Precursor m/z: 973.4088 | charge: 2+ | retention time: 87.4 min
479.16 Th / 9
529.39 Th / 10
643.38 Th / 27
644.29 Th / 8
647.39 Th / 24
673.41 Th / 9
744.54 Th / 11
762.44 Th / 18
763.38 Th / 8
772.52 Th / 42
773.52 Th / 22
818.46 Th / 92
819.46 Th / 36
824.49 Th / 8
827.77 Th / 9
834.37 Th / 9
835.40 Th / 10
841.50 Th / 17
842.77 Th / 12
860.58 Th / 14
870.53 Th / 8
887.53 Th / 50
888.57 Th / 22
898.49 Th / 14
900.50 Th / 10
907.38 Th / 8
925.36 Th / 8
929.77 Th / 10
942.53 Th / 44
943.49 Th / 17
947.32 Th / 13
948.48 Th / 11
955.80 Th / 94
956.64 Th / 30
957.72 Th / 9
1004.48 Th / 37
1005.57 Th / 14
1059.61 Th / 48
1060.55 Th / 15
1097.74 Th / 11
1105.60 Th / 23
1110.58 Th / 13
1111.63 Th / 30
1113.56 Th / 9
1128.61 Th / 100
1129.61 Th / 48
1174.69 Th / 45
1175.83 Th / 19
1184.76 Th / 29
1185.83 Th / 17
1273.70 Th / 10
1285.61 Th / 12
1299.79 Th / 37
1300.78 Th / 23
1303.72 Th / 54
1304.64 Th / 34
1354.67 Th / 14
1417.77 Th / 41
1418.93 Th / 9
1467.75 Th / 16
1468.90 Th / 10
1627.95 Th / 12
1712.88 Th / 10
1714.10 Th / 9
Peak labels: y5 479.16, y8 818.46, y10 1004.48, y11 1105.60, y13 1303.72, y14 1417.77, b4 529.39, b5 643.38, b7 841.50, b8 942.53, b10 1128.61, b12 1354.67, b13 1467.75, b14 1627.95, y13-H2O 1285.61, b7-NH3 824.49, b10-H2O 1110.58, b10-NH3 1111.63, b5 isotope 644.29, y8 isotope 819.46, b8 isotope 943.49, y10 isotope 1005.57, b10 isotope 1129.61, y13 isotope 1304.64, y14 isotope 1418.93, b13 isotope 1468.90
Peptide: AYFFNPTTGEPELC[Carbamidomethyl]GAGD 0.99
Theoretical neutral mass: 1944.8200 Da; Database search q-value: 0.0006; Observed mass: 1944.803 Da; Cleavage: one end was not made by the enzyme; Order not fixed by the main ion series: A1-F4, P6-T7, G9-E10, P11-E12, G15-D18

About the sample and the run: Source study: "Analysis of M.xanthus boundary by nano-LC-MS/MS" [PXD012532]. The sample is from Myxococcus xanthus DK 1622. The proteins had been digested by trypsin. Recorded with CID fragmentation (instrument: LTQ Orbitrap Velos). Fragment m/z values are accurate only to about 0.5.